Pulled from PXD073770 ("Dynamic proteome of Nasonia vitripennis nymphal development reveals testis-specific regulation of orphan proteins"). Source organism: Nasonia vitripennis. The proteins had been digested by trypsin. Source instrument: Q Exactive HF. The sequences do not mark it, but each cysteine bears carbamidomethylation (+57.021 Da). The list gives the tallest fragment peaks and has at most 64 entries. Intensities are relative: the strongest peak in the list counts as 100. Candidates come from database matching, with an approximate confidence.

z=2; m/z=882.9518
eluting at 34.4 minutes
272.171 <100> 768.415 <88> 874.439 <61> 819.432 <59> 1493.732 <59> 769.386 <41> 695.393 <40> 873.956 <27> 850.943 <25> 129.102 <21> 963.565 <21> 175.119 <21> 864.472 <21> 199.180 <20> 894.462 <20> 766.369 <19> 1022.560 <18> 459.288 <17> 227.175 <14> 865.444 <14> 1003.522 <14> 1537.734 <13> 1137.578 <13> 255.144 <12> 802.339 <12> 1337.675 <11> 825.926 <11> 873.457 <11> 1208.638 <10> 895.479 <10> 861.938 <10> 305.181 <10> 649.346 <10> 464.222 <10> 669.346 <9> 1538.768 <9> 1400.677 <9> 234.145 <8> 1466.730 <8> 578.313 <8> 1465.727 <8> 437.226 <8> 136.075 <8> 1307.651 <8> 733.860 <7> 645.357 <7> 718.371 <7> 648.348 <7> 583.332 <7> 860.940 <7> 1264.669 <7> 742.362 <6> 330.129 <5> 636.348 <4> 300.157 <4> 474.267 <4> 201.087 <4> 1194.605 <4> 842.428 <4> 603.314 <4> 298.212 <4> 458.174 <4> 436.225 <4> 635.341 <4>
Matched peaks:
y1: 175.12
y2: 272.17
y9: 963.57
y15++: 768.42
y16++: 825.93
b8: 802.34
b15: 1493.73
y2-NH3: 255.14
a15: 1465.73
p-NH3++: 874.44
internal LLA: 298.21
a15 iso1: 1466.73
Putative peptide: NDTSGNGRPAPLLAEPR
Confidence: probable, 90%
Alternatives: n/a
Monoisotopic mass: 1763.8915 Da
Bond coverage: 5 of 16
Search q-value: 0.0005
Precursor neutral mass: 1763.889 Da
Order not shown by the fragments: T3-R8, P9-E15